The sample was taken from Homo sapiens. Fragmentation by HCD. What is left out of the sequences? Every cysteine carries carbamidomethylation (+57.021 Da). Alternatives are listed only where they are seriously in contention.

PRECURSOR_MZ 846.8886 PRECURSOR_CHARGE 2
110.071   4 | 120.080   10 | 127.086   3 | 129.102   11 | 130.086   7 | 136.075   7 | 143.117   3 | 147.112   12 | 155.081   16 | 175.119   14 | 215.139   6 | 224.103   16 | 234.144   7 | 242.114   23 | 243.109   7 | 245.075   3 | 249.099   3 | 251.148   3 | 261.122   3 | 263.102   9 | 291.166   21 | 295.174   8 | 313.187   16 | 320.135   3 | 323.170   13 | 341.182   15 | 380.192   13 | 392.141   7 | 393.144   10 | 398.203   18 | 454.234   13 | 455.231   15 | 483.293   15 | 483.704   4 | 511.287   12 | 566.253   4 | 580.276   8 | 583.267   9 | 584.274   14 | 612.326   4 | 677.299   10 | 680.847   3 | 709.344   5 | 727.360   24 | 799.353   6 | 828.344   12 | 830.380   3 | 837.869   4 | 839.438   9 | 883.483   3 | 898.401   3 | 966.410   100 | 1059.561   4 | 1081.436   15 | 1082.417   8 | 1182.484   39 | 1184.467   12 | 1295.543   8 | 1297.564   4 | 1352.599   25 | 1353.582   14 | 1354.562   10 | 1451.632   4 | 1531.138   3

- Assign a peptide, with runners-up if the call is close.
  PGSVGITDPCESGNFR
Confidence: very strong

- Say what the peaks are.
  y1 +R at 175.12, y8 at 966.41, y8++ at 483.70, y9 +D at 1081.44, y10 +T at 1182.48, y12 +GI at 1352.60, b2 +PG at 155.08, b3 +S at 242.11, b4 +V at 341.18, b5 +G at 398.20, b6 +I at 511.29, b8 +TD at 727.36, b3-H2O at 224.10, b4-H2O at 323.17, b5-H2O at 380.19, b8-H2O at 709.34, b14-H2O at 1353.58, b14-NH3 at 1354.56, a2 at 127.09, a4 at 313.19, a6 at 483.29, int. IT at 215.14, Imm-F at 120.08